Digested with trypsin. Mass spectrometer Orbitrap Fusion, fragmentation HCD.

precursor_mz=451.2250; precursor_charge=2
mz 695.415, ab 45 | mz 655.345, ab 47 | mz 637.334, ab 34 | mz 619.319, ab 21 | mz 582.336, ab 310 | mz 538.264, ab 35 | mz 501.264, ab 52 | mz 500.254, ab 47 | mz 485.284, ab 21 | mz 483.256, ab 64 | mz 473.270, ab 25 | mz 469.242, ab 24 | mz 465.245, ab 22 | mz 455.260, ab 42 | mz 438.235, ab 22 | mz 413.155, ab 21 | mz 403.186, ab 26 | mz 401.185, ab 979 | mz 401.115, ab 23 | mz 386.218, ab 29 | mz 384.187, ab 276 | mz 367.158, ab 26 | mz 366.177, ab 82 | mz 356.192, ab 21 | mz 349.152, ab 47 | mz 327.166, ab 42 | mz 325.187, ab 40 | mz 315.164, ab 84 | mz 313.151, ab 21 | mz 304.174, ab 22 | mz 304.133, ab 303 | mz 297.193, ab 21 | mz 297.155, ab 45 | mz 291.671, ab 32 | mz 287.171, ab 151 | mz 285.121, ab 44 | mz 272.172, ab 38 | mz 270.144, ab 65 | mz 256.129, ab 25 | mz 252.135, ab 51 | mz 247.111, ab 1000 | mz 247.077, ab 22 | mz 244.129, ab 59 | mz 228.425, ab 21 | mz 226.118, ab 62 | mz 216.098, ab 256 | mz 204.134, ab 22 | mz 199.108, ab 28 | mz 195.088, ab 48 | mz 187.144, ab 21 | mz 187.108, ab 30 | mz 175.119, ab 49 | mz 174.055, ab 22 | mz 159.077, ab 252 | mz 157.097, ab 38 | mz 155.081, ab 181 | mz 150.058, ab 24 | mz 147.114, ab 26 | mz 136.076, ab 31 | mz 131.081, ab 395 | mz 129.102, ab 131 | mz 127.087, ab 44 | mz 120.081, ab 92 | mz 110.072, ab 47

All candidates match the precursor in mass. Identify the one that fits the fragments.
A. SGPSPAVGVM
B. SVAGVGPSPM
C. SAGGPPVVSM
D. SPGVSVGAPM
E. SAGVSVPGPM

Option E. Matched b and y ions: 1 for A, 5 for B, 3 for C, 3 for D and 10 for E.

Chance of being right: 0.99
Fragment ions: y2 247.111, y4 401.185, a2 131.081, y3 304.133, b5-H2O 384.187, b3 216.098, b2 159.077, int(PG) 155.081, a4 287.171, int(GV-CO) 129.102, b4 315.164, b6-H2O 483.256, int(GVS-H2O) 226.118, int(GVS) 244.129, b6 501.264, int(PGP) 252.135, y5 500.254, b8 655.345, b4-H2O 297.155, int(PG-CO) 127.087, int(GV) 157.097, b8-H2O 637.334, int(VS) 187.108, a6 473.270, y1 150.058